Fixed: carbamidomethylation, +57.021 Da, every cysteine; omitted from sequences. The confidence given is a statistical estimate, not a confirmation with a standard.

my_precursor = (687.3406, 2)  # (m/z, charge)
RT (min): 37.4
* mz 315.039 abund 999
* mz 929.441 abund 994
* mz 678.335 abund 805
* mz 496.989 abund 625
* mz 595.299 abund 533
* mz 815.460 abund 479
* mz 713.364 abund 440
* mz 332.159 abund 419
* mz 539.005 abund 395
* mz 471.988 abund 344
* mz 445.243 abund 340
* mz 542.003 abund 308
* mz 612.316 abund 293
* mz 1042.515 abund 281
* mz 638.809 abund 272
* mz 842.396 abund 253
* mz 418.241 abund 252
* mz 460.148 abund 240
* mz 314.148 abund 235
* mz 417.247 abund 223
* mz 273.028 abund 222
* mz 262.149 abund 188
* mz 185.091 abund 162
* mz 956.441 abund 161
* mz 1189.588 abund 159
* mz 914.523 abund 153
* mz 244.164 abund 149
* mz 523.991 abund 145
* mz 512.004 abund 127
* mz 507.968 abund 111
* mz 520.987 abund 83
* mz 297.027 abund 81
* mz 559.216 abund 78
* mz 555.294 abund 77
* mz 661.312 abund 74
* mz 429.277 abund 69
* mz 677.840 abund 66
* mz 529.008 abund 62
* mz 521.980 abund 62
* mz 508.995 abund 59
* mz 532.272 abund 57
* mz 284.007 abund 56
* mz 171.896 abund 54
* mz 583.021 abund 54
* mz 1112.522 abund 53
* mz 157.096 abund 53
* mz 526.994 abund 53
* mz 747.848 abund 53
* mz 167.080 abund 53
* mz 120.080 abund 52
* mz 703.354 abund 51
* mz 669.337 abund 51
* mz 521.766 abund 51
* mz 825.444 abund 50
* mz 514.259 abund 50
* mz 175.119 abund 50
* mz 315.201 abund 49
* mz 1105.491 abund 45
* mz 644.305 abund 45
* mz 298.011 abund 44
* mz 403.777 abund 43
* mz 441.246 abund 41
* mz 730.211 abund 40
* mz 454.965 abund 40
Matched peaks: 175.119 y1 +R, 262.149 y2 +S, 418.241 y4 +GV, 555.294 y5 +H, 612.316 y6 +G, 713.364 y7 +T, 842.396 y8 +Q[+0.9840], 929.441 y9 +S, 1042.515 y10 +L, 521.766 y10^2, 1189.588 y11 +F, 595.299 y11^2, 638.809 y12^2 +S, 185.091 b2 +PS, 332.159 b3 +F, 445.243 b4 +L, 532.272 b5 +S, 661.312 b6 +Q[+0.9840], 956.441 b9 +TGH, 1112.522 b11 +GV, 167.080 b2-H2O, 314.148 b3-H2O, 514.259 b5-H2O, 157.096 a2, 417.247 a4, 678.335 p-H2O^2, 120.080 immonium F
Interpretation: PSFLSQ[+0.9840]TGHGVSR
Estimated probability: 0.99
Calculated mass: 1372.6735 Da
Mass error: -5.0 ppm
Matched intensity: 54%
From protein: F-BAR domain only protein 1 (FCHO1, O14526)
Species: Homo sapiens
Neutral mass: 1372.667 Da
Order not fixed by the main ion series: G10-V11

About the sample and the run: The material is from Homo sapiens. The digest was prepared with trypsin. Fragmentation was carried out by HCD.